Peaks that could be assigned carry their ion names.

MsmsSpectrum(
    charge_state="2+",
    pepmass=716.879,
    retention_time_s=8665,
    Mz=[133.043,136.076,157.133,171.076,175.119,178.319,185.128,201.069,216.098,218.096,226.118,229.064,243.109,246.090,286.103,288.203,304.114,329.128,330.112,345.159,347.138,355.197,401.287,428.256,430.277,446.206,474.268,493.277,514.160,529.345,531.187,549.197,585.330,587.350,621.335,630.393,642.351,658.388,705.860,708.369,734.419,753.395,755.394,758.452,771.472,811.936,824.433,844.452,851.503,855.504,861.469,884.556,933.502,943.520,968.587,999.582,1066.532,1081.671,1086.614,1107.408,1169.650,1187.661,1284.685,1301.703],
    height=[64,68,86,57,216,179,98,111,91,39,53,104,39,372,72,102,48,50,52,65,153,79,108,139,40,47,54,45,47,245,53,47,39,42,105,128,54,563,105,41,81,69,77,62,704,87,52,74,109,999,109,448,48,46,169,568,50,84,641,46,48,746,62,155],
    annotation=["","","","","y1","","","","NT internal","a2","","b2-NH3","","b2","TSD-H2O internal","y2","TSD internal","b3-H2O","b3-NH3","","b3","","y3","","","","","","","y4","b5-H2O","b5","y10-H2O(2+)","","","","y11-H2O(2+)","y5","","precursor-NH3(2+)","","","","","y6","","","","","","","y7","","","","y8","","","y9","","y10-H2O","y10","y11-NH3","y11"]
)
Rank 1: MNTSDLLEQLLR
Confidence: confident, 99%
Other candidates: none
Formula: C60H105N17O21S; Monoisotopic mass: 1431.7392 Da; Explained intensity: 60%; Cleavages seen: 11 of 11; Observed mass: 1431.743 Da
Another precursor seems to contribute: ALC(+57.02)TPPLANQLLPQSIAALR, 3+, precursor 716.41. Ions: b2 185.128, b3 345.159, y4 430.277, b4 446.206, y6 630.393, b7 753.395, y7 758.452, b8 824.433, y8 855.504, y9 968.587, b10 1066.532, y10 1081.671

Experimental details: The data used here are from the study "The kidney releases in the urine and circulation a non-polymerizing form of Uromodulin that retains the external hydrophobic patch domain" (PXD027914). The proteins were cleaved with trypsin. Fragmentation method: HCD.